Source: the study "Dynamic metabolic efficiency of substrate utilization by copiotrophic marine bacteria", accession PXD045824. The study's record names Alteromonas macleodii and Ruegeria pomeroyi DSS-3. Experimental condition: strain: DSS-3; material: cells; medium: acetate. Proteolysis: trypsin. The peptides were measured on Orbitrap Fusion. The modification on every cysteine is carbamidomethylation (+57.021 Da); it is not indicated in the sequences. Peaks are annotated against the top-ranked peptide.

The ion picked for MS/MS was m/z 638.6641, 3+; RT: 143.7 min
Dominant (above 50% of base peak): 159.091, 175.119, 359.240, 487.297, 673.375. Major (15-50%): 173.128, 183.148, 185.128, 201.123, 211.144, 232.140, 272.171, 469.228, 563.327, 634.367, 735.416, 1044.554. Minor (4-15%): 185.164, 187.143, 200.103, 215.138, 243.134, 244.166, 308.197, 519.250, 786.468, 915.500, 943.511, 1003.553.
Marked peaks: 175.12 [y1] | 359.24 [y3] | 487.30 [y4] | 673.38 [y5] | 786.47 [y6] | 915.50 [y7] | 1044.55 [y8] | 201.12 [b2] | 173.13 [a2] | 185.13 [internal AL] | 200.10 [internal QA] | 215.14 [internal LE-CO] | 243.13 [internal LE] | 469.23 [internal EPLE] | 159.09 [immonium W]
Assignment: LSIGCEPLEELWQALR
ID confidence: 99%
Other candidates: none
Modified residues: only the fixed ones
Calculated mass: 1912.9717 Da
Error: -0.6 ppm
Explained intensity: 70%
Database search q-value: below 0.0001
Source protein: Cys/Met metabolism PLP-dependent enzyme family protein (SPO3344, Q5LN68)
Protein positions: 340-355
Species: Ruegeria pomeroyi
Order not fixed by the main ion series: L1-S2, I3-L8, A14-L15
Another precursor seems to contribute: LPPIDEAEAQLTAFLAGR, 3+, precursor 638.01. Ions: 211.14 [b2] | 232.14 [y2] | 308.20 [b3] | 563.33 [y5] | 634.37 [y6] | 735.42 [y7]